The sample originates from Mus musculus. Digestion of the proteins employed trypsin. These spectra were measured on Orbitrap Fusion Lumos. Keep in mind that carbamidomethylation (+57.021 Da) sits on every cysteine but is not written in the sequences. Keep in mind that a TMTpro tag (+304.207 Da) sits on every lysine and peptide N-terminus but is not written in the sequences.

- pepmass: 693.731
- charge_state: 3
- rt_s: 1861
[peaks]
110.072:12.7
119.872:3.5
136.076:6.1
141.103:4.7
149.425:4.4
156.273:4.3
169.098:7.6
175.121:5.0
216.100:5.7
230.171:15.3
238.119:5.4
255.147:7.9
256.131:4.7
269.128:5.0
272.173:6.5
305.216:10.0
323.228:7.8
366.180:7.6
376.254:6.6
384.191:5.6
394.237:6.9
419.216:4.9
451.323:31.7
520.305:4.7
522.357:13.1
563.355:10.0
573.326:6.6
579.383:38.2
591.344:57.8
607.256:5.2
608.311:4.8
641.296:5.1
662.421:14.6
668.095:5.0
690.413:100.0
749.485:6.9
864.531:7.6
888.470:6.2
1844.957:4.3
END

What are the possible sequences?
ASGAVPASQAADGLGAK
Match probability: 99%

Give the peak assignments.
* 141.103 = int PA-CO
* 169.098 = int PA
* 216.100 = int SQ
* 238.119 = int PAS-H2O
* 256.131 = int PAS
* 305.216 = whole tag
* 376.254 = b1
* 384.191 = int PASQ
* 451.323 = y1
* 520.305 = b3
* 522.357 = y2
* 573.326 = b4-H2O
* 579.383 = y3
* 591.344 = b4
* 662.421 = a5
* 690.413 = b5
* 749.485 = y5

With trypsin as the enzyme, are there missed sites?
None.

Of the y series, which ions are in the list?
y1, y2, y3 and y5.

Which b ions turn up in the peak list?
b1, b3, b4 and b5.